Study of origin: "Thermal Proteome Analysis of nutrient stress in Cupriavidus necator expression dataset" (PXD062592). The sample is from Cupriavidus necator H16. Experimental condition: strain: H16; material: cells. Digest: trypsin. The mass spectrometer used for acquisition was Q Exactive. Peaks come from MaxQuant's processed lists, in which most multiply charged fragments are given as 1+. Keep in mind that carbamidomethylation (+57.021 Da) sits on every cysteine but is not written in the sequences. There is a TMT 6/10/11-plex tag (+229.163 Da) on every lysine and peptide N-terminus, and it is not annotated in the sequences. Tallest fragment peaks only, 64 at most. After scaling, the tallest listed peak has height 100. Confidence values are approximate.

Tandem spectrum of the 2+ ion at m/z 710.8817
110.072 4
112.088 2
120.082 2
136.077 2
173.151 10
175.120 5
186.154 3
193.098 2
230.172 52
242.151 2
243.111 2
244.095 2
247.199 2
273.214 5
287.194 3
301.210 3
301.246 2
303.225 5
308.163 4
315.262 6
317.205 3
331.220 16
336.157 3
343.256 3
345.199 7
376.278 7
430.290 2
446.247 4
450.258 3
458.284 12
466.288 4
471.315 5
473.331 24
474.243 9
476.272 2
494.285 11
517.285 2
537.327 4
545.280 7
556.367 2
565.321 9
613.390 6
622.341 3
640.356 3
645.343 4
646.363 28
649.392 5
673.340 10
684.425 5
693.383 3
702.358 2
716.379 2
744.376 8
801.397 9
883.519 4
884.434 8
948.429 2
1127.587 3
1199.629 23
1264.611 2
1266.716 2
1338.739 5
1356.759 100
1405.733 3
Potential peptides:
1. DEAQAGM(+15.99)PK (prob. 0.99)
Modified residues: oxidation on M7; Precursor error: +3.9 ppm; Taxon: Cupriavidus necator
Fragment matches: 376.28: y1, 473.33: y2, 345.20: b1, 474.24: b2, 545.28: b3, 673.34: b4, 744.38: b5, 801.40: b6, 948.43: b7, 556.37: y3-CH4SO, 613.39: y4-CH4SO, 684.43: y5-CH4SO, 883.52: y7-CH4SO, 884.43: b7-CH4SO, 317.21: a1, 446.25: a2, 517.29: a3, 645.34: a4, 716.38: a5, 230.17: tag ion